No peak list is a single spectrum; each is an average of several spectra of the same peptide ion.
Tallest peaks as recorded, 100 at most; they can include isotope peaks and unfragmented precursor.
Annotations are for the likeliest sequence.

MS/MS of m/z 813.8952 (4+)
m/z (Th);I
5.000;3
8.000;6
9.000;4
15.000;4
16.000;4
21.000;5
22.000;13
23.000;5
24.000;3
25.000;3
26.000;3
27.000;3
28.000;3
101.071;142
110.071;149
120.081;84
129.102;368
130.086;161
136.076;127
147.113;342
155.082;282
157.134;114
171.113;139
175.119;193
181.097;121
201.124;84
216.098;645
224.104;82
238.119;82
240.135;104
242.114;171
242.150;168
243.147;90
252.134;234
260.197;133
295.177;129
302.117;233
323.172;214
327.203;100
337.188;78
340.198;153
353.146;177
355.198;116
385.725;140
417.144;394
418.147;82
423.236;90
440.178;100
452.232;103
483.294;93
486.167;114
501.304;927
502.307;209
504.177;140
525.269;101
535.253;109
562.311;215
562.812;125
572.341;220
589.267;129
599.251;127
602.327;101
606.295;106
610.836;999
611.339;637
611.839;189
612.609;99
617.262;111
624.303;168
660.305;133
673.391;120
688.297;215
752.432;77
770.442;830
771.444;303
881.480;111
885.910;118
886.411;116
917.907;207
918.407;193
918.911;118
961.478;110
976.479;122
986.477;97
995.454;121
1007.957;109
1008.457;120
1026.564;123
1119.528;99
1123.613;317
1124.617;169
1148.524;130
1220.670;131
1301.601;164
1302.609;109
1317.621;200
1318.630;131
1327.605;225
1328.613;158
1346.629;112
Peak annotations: 610.836 (y(13) 2+), 501.304 (y(5)), 770.442 (y(8)), 611.339 (y(13) 2+ isotope), 417.144 (b(4)), 129.102 (y(1)-H2O), 147.113 (y(1)), 1123.613 (y(12)), 771.444 (y(8) isotope), 155.082 (b(2)), 252.134 (internal PPG), 302.117 (b(3)), 572.341 (y(6)), 562.311 (y(12) 2+), 688.297 (b(7)), 323.172 (internal PPGA), 502.307 (y(5) isotope), 917.907 (b(18) 2+), 918.407 (b(18) 2+ isotope), 611.839 (y(13) 2+ 2nd isotope), 353.146 (b(4)-CH4SO), 242.114 (internal PGS), 1124.617 (y(12) isotope), 242.150 (y(5)-H2O 2+), 624.303 (b(7)-CH4SO), 130.086 (y(1)-NH3), 110.071 (imm(H)), 101.071 (imm(Q)), 504.177 (b(5)), 385.725 (y(8) 2+), 260.197 (y(2)), 660.305 (a(7)), 1220.670 (y(13)), 589.267 (a(6)), 599.251 (b(6)-H2O), 562.812 (y(12) 2+ isotope), 1026.564 (y(11)), 673.391 (y(7)), 1008.457 (b(20)-H2O 2+ isotope), 918.911 (b(18) 2+ 2nd isotope), 355.198 (internal PGSL), 486.167 (b(5)-H2O), 617.262 (b(6)), 881.480 (y(9)-NH3), 1007.957 (b(20)-H2O 2+), 240.135 (internal PAA), 602.327 (y(13)-NH3 2+), 440.178 (b(5)-CH4SO), 483.294 (y(5)-H2O), 201.124 (internal SL), 224.104 (internal PGS-H2O), 238.119 (b(3)-CH4SO), 418.147 (b(4) isotope), 752.432 (y(8)-H2O)
Matches: {"PGM(+15.99)DSLAPEDGSHRPAAEPTPPGAQPTAPGSLK": "almost certain"}
Chemical formula: C138H218N40O49S
Monoisotopic mass: 3251.5517 Da
Explained intensity: 72%
Protein match: Catalase HPII (katE, P21179)
Position in protein: 24-56
Organism: Escherichia coli

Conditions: The sample originates from Escherichia coli. Acquired with HCD fragmentation.